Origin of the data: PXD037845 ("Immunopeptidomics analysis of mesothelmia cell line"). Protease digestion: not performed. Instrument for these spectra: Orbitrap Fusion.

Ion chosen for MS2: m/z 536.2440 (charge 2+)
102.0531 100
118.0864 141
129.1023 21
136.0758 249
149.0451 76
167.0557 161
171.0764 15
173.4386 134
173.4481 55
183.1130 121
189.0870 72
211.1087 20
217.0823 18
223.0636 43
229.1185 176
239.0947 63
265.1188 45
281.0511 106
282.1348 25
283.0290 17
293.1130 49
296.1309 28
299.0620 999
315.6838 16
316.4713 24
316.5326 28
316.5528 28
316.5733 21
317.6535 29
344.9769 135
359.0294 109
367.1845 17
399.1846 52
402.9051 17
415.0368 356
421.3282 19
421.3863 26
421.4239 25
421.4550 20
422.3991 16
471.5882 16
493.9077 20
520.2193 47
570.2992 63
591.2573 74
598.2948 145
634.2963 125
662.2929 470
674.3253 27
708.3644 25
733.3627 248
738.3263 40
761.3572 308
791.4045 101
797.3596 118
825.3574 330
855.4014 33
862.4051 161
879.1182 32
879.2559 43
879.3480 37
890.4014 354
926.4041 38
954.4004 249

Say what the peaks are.
118.0864 y1, 136.0758 Y immonium, 189.0870 a2, 217.0823 b2, 229.1185 y2-H2O, 296.1309 b5 2+, 520.2193 b4, 591.2573 b5, 598.2948 b6-CH4SO, 634.2963 a6, 662.2929 b6, 708.3644 y6, 761.3572 b7-CH4SO, 791.4045 y7-CH4SO, 797.3596 a7, 825.3574 b7, 855.4014 y7, 890.4014 b8-CH4SO, 926.4041 a8, 954.4004 b8

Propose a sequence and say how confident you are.
1) SEM[+15.9949]RAAYEV (0.99)